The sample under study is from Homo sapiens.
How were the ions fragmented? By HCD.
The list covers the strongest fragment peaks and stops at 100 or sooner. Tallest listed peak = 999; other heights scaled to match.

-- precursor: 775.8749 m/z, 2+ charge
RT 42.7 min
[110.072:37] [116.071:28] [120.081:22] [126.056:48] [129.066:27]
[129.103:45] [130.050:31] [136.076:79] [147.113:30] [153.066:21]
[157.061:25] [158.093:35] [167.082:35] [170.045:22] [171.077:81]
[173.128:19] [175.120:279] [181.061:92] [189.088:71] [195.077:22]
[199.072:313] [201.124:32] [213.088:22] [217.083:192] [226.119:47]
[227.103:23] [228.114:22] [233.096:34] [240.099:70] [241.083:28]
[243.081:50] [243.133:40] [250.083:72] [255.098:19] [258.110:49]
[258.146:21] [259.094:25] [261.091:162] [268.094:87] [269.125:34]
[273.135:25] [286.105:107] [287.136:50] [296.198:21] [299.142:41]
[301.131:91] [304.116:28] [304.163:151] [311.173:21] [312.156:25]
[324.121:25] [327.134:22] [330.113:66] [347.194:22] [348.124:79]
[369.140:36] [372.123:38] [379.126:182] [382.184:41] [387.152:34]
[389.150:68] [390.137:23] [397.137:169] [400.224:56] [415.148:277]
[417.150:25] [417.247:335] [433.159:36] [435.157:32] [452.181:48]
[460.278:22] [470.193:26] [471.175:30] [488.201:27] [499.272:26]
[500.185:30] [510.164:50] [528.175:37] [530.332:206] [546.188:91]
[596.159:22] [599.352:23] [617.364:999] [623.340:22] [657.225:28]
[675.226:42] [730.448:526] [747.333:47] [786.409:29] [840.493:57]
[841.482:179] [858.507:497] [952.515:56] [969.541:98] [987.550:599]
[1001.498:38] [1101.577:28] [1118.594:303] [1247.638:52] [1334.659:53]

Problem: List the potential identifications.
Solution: ESSEMEQISIIER (prob. 0.99)

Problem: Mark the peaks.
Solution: 158.093 (y1-NH3), 173.128 (int(IS-CO)), 175.120 (y1), 189.088 (a2), 199.072 (b2-H2O), 201.124 (int(IS)), 217.083 (b2), 233.096 (int(EM-CO)), 240.099 (int(EQ-H2O)), 243.081 (int(EM-H2O)), 243.133 (int(IE)), 258.110 (int(EQ)), 261.091 (int(EM)), 286.105 (b3-H2O), 287.136 (y2-NH3), 304.116 (b3), 304.163 (y2), 330.113 (int(SEM-H2O)), 348.124 (int(SEM)), 372.123 (int(EME-H2O)), 389.150 (int(MEQ)), 390.137 (int(EME)), 400.224 (y3-NH3), 415.148 (b4-H2O), 417.247 (y3), 433.159 (b4), 435.157 (int(SSEM)), 530.332 (y4), 546.188 (b5-H2O), 599.352 (y5-H2O), 617.364 (y5), 675.226 (b6-H2O), 730.448 (y6), 840.493 (y7-H2O), 841.482 (y7-NH3), 858.507 (y7), 969.541 (y8-H2O), 987.550 (y8), 1118.594 (y9), 1247.638 (y10), 1334.659 (y11)

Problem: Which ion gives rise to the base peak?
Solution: That peak, m/z 617.364, is y5: the last 5 residues (SIIER), charge 1+.

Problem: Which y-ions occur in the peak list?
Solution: y1, y2, y3, y4, y5, y6, y7, y8, y9, y10 and y11.

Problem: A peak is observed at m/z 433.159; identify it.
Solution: The signal at m/z 433.159 corresponds to b4, namely the first 4 residues (ESSE), charge 1+.